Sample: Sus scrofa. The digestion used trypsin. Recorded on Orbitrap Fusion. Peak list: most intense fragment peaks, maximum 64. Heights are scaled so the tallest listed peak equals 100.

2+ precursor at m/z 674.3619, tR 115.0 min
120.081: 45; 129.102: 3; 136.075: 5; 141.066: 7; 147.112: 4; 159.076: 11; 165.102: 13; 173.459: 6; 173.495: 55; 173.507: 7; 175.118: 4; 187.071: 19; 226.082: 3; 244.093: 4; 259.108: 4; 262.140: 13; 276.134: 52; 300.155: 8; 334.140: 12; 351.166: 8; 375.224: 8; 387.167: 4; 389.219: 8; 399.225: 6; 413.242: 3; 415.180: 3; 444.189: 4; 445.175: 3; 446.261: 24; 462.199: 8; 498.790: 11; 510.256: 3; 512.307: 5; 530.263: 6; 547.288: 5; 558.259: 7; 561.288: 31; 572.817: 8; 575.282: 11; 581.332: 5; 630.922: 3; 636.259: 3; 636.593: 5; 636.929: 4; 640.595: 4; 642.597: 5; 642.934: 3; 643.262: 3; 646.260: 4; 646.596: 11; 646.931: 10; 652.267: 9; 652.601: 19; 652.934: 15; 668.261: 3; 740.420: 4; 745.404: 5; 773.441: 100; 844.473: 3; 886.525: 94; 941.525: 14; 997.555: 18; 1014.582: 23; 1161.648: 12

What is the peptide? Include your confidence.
{"GEFQLVLDALDK": "99%"}

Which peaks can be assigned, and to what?
120.08 immonium F, 129.10 y1-H2O, 147.11 y1, 159.08 a2, 187.07 b2, 262.14 y2, 276.13 FQ internal, 300.16 LDA internal, 334.14 b3, 375.22 y3, 389.22 FQL internal, 399.23 VLDA internal, 413.24 LDAL internal, 415.18 DALD internal, 444.19 b4-H2O, 445.18 b4-NH3, 446.26 y4, 462.20 b4, 498.79 y9-H2O++, 547.29 a5, 558.26 b5-NH3, 561.29 y5, 572.82 y10-NH3++, 575.28 b5, 581.33 y10++, 773.44 y7, 886.53 y8, 997.56 y9-NH3, 1014.58 y9, 1161.65 y10

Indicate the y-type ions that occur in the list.
y1, y2, y3, y4, y5, y7, y8, y9 and y10.

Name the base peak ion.
The signal at m/z 773.441 corresponds to y7, namely the last 7 residues (VLDALDK), charge 1+.

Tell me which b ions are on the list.
b2, b3, b4 and b5.